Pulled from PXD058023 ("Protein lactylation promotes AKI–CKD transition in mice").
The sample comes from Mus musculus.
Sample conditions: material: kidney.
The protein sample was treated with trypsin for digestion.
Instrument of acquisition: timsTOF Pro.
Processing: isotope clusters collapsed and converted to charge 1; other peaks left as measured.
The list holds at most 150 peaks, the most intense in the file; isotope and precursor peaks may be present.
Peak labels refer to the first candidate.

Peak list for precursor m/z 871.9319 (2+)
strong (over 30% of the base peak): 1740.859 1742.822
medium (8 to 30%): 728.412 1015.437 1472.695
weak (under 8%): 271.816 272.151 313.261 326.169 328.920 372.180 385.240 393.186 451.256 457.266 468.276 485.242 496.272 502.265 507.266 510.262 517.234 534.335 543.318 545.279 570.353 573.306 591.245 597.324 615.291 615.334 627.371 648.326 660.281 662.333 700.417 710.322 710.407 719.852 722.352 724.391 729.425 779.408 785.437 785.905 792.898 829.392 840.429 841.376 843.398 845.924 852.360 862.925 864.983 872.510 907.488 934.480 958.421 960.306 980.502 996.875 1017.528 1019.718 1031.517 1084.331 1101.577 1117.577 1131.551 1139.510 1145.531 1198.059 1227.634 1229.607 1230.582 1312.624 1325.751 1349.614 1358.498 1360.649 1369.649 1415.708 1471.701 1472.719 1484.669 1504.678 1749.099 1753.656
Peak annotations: 393.186 is y3+ +MDK, 958.421 is y8+, 1015.437 is y9+ +G, 615.291 is y10++ +K[hydroxyisobutyryl], 1471.701 is y12+ +LE, 792.898 is y13++ +I, 385.240 is b4+, 728.412 is b6+ +EK[hydroxyisobutyryl], 785.437 is b7+ +G, 496.272 is b5-H2O+, 710.407 is b6-H2O+, 1017.528 is b9-H2O+, 862.925 is p-H2O++, 457.266 is int(LEK[hydroxyisobutyryl]), 570.353 is int(ILEK[hydroxyisobutyryl])
Possible identities:
1) GTILEK[hydroxyisobutyryl]GSYSDLMDK (prob. 90%)
Precursor mass error: +2.8 ppm
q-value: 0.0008
Order not fixed by the main ion series: G1-T2, S8-L12, M13-K15